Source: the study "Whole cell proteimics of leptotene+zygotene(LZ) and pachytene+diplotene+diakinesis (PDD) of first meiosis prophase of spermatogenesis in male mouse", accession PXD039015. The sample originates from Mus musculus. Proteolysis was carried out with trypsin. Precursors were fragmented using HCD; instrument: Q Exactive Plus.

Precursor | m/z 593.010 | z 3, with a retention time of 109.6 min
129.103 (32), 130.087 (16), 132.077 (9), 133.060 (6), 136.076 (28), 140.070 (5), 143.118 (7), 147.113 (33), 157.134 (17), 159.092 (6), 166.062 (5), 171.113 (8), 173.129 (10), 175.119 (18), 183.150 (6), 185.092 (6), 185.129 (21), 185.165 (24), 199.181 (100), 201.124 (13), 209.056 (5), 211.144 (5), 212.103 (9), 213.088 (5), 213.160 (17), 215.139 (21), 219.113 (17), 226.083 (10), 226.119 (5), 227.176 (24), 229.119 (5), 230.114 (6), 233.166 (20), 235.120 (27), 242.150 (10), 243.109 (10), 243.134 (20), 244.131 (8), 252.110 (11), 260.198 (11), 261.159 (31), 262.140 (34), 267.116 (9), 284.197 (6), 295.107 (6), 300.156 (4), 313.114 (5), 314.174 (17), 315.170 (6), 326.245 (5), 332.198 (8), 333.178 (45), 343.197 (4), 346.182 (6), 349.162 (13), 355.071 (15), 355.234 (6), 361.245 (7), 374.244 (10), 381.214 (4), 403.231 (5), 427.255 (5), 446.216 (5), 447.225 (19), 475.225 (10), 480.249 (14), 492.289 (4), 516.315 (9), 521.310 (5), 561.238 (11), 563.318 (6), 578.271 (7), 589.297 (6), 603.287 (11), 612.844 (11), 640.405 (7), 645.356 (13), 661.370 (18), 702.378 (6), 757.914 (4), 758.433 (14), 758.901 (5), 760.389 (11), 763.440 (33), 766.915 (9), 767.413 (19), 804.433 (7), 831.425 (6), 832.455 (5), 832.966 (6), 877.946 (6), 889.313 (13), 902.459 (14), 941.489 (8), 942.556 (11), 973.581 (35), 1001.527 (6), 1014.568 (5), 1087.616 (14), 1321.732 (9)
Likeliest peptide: LLQTPHNPISLAMTLK [very high, 99%]
Molecular formula: C80H137N21O22S
Bonds covered: 12 of 15
Neutral mass: 1776.008 Da
Residues the ladder does not order: P8-I9, S10-L11
Interpreted peaks: 199.181 a2, 973.581 y9, 147.113 y1, 763.440 y7, 129.103 y1-H2O, 227.176 b2, 767.413 y14-NH3++, 661.370 y12++, 130.087 y1-NH3, 1087.616 y10, 349.162 internal PHN, 260.198 y2, 612.844 y11++, 766.915 y14-H2O++, 1321.732 y12, 804.433 b7, 361.245 y3, 346.182 internal MTL, 563.318 y5, 355.234 b3, 446.216 internal PHNP, 1014.568 b9, 492.289 y4, 343.197 internal LQT
Further peaks fit a co-eluting peptide: ALVAELADLDR/2 at m/z 593.33, with 175.119 y1, 185.129 b2, 284.197 b3, 403.231 y3, 589.297 y5, 702.378 y6, 831.425 y7, 902.459 y8, 1001.527 y9